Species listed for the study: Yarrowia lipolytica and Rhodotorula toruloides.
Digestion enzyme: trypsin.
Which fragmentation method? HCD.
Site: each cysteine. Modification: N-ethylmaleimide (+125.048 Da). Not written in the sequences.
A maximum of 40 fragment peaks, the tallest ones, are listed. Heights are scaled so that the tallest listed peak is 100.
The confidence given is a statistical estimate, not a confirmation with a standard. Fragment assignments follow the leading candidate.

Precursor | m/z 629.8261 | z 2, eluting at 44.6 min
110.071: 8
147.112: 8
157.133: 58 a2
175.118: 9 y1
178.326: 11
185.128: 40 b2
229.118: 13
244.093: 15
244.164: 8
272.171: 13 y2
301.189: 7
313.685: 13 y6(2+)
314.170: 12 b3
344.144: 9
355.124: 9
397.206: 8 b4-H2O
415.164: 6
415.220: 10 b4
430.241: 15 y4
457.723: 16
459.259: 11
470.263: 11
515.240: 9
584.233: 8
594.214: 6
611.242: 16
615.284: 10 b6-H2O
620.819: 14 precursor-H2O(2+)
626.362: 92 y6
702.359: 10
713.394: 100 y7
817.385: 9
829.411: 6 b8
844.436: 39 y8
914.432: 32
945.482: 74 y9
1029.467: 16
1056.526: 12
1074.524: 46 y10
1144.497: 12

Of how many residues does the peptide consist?
The peptide is 12 residues long.

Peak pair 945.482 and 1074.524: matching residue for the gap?
Spacing 129.042 -> glutamate (E), residue mass 129.043.

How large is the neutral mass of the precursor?
(m/z − 1.00728) × 2 = 1257.638 Da.

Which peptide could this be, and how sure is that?
ALETMSPVGTPR
Match probability: 99%

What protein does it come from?
RHTO0S09e05138g1_1 (RHTO0S_09e05138g, A0A061BC52, Rhodotorula toruloides), residues 2720 to 2731 (shared; other genes: 2).

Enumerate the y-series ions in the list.
y1, y2, y4, y6, y7, y8, y9 and y10.

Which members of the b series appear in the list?
b2, b3, b4 and b8.

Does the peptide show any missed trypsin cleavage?
The peptide contains none.